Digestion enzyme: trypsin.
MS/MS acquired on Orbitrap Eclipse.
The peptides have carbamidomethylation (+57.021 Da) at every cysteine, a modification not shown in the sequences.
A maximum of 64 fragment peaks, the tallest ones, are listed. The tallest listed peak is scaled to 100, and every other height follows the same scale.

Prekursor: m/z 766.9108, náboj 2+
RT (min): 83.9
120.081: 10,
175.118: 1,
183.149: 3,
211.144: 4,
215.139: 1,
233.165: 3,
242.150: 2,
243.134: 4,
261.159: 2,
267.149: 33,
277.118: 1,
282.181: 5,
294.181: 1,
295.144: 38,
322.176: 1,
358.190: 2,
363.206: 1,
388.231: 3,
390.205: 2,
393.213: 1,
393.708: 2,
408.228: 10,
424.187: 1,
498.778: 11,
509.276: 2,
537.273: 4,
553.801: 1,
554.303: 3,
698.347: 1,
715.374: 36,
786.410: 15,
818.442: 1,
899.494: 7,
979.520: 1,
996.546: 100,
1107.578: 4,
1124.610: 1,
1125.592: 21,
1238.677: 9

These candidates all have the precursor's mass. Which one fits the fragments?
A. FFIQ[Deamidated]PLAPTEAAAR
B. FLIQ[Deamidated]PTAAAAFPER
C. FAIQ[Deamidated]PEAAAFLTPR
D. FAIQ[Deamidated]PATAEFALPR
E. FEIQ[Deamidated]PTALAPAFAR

A: FFIQ[Deamidated]PLAPTEAAAR. Match counts for b and y ions: 15 for A, 2 for B, 2 for C, 1 for D and 3 for E.

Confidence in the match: almost certain, 99%
Peak identities:
imm. F: 120.081
y1: 175.118
internal PL-CO: 183.149
internal PL: 211.144
internal IQ[Deamidated]-CO: 215.139
internal FI-CO: 233.165
internal IQ[Deamidated]: 243.134
internal FI: 261.159
a2: 267.149
internal PLA: 282.181
b2: 295.144
y7²⁺: 358.190
y4: 388.231
internal FIQ[Deamidated]: 390.205
y8²⁺: 393.708
b3: 408.228
y10²⁺: 498.778
a4: 509.276
b4: 537.273
y7-NH3: 698.347
y7: 715.374
y8: 786.410
b7: 818.442
y9: 899.494
y10-NH3: 979.520
y10: 996.546
y11-H2O: 1107.578
y11: 1125.592
y12: 1238.677